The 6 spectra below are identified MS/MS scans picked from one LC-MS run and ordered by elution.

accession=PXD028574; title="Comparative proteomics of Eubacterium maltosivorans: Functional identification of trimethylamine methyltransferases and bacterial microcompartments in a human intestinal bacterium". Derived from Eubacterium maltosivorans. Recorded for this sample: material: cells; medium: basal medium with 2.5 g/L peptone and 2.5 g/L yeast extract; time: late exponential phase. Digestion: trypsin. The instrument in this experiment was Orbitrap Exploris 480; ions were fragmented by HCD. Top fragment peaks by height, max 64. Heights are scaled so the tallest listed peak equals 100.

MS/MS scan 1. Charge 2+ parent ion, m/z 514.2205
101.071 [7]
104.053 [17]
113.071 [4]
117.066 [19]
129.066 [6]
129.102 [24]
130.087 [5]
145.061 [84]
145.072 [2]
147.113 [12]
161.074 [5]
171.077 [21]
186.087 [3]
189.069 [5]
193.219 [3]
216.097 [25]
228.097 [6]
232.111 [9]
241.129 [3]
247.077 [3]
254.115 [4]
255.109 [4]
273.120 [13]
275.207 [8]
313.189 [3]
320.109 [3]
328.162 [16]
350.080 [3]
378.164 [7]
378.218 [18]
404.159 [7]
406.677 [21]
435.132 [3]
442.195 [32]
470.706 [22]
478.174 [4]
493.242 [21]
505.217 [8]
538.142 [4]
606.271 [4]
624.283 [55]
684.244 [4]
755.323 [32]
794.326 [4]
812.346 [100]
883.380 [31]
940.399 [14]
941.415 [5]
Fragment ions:
101.071,int. GA-CO
104.053,immonium M
117.066,a2
129.066,int. GA
129.102,y1-H2O
130.087,y1-NH3
145.061,b2
147.113,y1
161.074,int. GM-CO
186.087,int. GAG
189.069,int. GM
216.097,b3
232.111,int. CK
247.077,int. MD
255.109,b4-H2O
273.120,b4
275.207,y2
320.109,int. GMM
350.080,int. MDC
378.164,y6 2+
378.218,y3
404.159,b5
406.677,y7 2+
435.132,int. GMMD
442.195,y8 2+
470.706,y9 2+
493.242,y4
505.217,precursor-H2O 2+
606.271,y5-H2O
624.283,y5
755.323,y6
794.326,y7-H2O
812.346,y7
883.380,y8
940.399,y9
Likeliest peptide: SGAGMMDCKK 99%
Protein: Elongation factor Ts (tsf, A0A2A5TA19)
Residues whose order the peaks leave open: none

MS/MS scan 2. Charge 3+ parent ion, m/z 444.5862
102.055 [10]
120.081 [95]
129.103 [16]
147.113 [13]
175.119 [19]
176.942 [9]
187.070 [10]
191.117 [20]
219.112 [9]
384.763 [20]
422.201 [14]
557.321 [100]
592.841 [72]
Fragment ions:
102.055,immonium E
120.081,immonium F
175.119,y1
191.117,a2
219.112,b2
384.763,y6 2+
557.321,y9 2+
592.841,y10 2+
Likeliest peptide: FASEEVRPLKR 90%
Protein: DNA gyrase subunit A (gyrA, A0A4P9C9J7)
Residues whose order the peaks leave open: S3-E5, V6-K10

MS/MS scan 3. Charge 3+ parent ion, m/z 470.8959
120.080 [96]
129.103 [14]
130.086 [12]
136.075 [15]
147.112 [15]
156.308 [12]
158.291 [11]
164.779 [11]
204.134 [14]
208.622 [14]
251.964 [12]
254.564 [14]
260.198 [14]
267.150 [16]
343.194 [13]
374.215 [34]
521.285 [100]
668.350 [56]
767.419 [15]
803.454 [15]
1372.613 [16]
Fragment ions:
120.080,immonium F
374.215,y3
521.285,y4
668.350,y5
767.419,y6
Likeliest peptide: GTAQNGDVFFQAR 90%
Protein: Pyruvate:ferredoxin oxidoreductase (nifJ, A0A4P9C5U9)
Residues whose order the peaks leave open: G1-D7, Q11-R13

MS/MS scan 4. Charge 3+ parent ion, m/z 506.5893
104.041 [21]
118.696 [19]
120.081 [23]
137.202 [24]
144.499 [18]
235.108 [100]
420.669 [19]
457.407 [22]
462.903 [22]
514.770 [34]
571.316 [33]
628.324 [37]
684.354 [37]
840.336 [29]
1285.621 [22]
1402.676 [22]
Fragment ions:
120.081,immonium F
235.108,a2
514.770,y8 2+
571.316,y9 2+
628.324,y10 2+
684.354,y5
Likeliest peptide: DFNLSKEHQMLR 90%
Protein: Acyl-CoA dehydrogenase (CPZ25_015210, A0A4P9CAK9)
Residues whose order the peaks leave open: D1-F2, S5-E7, H8-R12

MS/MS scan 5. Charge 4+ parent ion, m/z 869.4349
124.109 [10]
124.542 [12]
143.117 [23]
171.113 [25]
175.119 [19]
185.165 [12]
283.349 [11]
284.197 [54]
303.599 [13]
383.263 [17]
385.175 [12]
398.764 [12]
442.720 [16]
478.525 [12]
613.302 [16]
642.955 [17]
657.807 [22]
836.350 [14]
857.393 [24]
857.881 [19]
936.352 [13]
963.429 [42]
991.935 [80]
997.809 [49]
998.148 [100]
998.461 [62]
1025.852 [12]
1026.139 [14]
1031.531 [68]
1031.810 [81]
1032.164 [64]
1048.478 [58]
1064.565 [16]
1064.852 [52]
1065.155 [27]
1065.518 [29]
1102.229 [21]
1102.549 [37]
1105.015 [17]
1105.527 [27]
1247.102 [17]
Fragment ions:
143.117,a2
171.113,b2
175.119,y1
284.197,b3
383.263,b4
442.720,y7 2+
613.302,y5
657.807,y11 2+
857.393,y15 2+
963.429,y17 2+
991.935,y18 2+
997.809,y27 3+
998.148,y27 3+ 13C
1048.478,y19 2+
1102.229,y30 3+
1105.015,y20 2+
1247.102,y23 2+
Likeliest peptide: GILVTPTYHGNLLIGPDAVNDESVDRDTHAER 90%
Protein: FAD/NAD(P)-binding oxidoreductase (CPZ25_014625, A0A4P9CA88)
Residues whose order the peaks leave open: G1-I2, P6-H9, G10-L12, P16-D17, A18-D21, E22-D25, R26-D27, T28-E31

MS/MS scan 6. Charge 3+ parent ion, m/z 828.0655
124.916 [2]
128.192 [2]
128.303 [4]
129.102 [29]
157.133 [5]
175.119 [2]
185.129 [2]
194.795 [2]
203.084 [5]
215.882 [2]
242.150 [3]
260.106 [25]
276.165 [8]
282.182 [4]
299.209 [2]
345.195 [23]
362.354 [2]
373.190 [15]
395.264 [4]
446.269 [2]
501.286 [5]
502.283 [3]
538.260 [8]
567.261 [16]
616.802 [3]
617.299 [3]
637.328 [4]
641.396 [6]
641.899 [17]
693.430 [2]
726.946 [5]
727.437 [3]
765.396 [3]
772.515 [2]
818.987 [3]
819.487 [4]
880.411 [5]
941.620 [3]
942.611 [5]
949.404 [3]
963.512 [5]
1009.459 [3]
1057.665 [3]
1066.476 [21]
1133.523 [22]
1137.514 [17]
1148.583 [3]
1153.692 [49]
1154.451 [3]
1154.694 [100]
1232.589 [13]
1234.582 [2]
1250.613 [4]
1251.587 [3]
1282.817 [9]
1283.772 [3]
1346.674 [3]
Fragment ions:
157.133,a2
175.119,y1
185.129,b2
242.150,int. IAG
276.165,y2
538.260,y4
567.261,b10 2+
616.802,b11 2+
617.299,y11-NH3 2+
637.328,y5
765.396,y6
880.411,y7
1009.459,y8
1066.476,y9
1133.523,b10
1137.514,y10
1232.589,b11
1250.613,y11
Likeliest peptide: AIERTENGFDVIAGEDQVFDTR 99%
Protein: FAD/NAD(P)-binding oxidoreductase (CPZ25_014625, A0A4P9CA88)
Residues whose order the peaks leave open: A1-I2, E3-D10, F19-D20
Likely co-fragmented peptide: MAGLKPDAVIIVATVR, 2+, precursor 827.49. Ions: b2 203.084, b3 260.106, b4 373.190, y4 446.269, b5 501.286, y11 1153.692